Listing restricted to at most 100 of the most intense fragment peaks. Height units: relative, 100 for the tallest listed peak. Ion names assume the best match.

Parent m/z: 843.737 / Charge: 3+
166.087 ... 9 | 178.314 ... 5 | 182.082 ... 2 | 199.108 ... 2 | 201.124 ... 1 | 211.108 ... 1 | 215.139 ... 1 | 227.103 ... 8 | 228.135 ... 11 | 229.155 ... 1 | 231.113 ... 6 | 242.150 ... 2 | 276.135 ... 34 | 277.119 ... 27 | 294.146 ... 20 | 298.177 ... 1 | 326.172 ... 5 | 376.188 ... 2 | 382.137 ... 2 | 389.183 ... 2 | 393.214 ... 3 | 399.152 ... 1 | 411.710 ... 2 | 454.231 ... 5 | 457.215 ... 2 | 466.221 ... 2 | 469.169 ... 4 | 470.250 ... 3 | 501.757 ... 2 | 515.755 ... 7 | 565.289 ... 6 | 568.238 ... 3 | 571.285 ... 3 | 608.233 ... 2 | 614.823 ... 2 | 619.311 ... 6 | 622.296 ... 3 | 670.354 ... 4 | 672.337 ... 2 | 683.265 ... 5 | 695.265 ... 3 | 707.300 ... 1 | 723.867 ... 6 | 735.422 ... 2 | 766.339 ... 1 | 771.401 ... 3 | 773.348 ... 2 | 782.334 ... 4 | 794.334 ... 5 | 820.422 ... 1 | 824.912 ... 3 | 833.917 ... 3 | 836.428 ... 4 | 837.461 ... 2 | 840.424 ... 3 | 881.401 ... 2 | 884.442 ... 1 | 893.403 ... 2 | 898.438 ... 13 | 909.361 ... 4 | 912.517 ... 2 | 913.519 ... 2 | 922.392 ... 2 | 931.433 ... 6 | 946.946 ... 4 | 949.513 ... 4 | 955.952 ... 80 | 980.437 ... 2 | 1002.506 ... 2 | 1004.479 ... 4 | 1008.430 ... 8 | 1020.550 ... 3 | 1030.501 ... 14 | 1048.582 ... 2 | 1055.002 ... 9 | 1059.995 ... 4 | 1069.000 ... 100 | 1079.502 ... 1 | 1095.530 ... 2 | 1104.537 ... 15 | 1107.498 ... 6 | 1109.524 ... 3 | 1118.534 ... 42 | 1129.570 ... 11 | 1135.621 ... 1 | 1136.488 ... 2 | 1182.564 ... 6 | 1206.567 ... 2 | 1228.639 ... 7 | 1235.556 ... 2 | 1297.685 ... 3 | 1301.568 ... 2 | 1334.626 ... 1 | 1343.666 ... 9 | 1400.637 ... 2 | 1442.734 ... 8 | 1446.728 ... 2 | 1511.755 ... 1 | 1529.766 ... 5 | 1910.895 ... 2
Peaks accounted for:
m/z 166.087: y1
m/z 199.108: int(TP)
m/z 201.124: int(VT)
m/z 227.103: int(PE)
m/z 228.135: int(VQ)
m/z 276.135: y2-H2O
m/z 277.119: y2-NH3
m/z 294.146: y2
m/z 326.172: int(PEV)
m/z 376.188: y3-NH3
m/z 382.137: int(HED)
m/z 393.214: y3
m/z 454.231: int(PEVQ)
m/z 457.215: b8-H2O^2
m/z 466.221: b8^2
m/z 469.169: int(SHED)
m/z 515.755: b9^2
m/z 565.289: b10^2
m/z 571.285: b5
m/z 614.823: b11^2
m/z 619.311: y5
m/z 670.354: b6
m/z 672.337: b12^2
m/z 771.401: b7
m/z 824.912: b15-H2O^2
m/z 833.917: b15^2
m/z 898.438: b16^2
m/z 931.433: b8
m/z 946.946: b17-H2O^2
m/z 955.952: b17^2
m/z 1002.506: a9
m/z 1004.479: b18^2
m/z 1030.501: b9
m/z 1059.995: b19-H2O^2
m/z 1069.000: b19^2
m/z 1109.524: b20-H2O^2
m/z 1118.534: b20^2
m/z 1129.570: b10
m/z 1182.564: b21^2
m/z 1228.639: b11
m/z 1301.568: y11
m/z 1343.666: b12
m/z 1400.637: y12
m/z 1442.734: b13
m/z 1511.755: b14-H2O
m/z 1529.766: b14
m/z 1910.895: b17
First choice: SRTPEVTC(+57.02)VVVDVSHEDPEVQF
Est. probability: 99%
Matched intensity: 76%
Residues the ladder does not order: S1-E5

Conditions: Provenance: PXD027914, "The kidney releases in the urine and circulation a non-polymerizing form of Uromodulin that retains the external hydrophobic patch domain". Taxonomy: Homo sapiens. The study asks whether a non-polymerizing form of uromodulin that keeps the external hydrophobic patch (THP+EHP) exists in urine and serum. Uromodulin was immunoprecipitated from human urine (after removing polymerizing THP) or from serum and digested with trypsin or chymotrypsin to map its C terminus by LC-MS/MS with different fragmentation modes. Experimental condition: method: Orbitrap Fusion Lumos, chymotrypsin digest, EThcD. Enzyme: chymotrypsin. The method of fragmentation was HCD.